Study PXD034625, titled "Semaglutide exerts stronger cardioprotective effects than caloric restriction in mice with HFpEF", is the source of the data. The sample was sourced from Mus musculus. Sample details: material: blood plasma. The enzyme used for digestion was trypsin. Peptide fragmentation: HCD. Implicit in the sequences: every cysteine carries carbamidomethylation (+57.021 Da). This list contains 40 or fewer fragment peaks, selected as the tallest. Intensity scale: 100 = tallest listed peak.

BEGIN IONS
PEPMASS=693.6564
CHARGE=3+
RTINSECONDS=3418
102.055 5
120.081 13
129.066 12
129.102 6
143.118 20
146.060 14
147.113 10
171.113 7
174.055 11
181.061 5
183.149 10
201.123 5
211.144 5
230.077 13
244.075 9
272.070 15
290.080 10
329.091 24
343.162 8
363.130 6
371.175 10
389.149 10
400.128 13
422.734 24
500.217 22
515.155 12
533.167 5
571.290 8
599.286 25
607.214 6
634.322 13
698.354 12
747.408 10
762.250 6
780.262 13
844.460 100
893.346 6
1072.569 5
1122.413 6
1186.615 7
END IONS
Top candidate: ECGADGW[Trp->Kynurenin]INDIPLCEVVK
Match probability: 0.90
Next best: nothing close
PTMs: oxidation to kynurenine on W7
Formula: C88H139N23O31S2
Calculated monoisotopic mass: 2077.9449 Da
Intensity explained: 81%
Cleavages seen: 10 of 17
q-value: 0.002
Protein: Complement factor H (Cfh, P06909)
Position in protein: 128-145
Organism: Mus musculus
Neutral mass: 2077.947 Da
Peak annotations:
  102.055 a1
  129.066 GA internal
  129.102 y1-H2O
  147.113 y1
  183.149 IP-CO internal
  211.144 IP internal
  230.077 ND internal
  272.070 b2-H2O
  290.080 b2
  329.091 b3-H2O
  343.162 IND internal
  363.130 DGW[Trp->Kynurenin] internal
  371.175 PLC internal
  389.149 CEV internal
  400.128 b4-H2O
  422.734 y7^2
  500.217 PLCE internal
  515.155 b5-H2O
  533.167 b5
  599.286 PLCEV internal
  634.322 y5
  698.354 PLCEVV internal
  747.408 y6
  762.250 b7-H2O
  780.262 b7
  844.460 y7
  893.346 b8
  1072.569 y9
  1122.413 b10
  1186.615 y10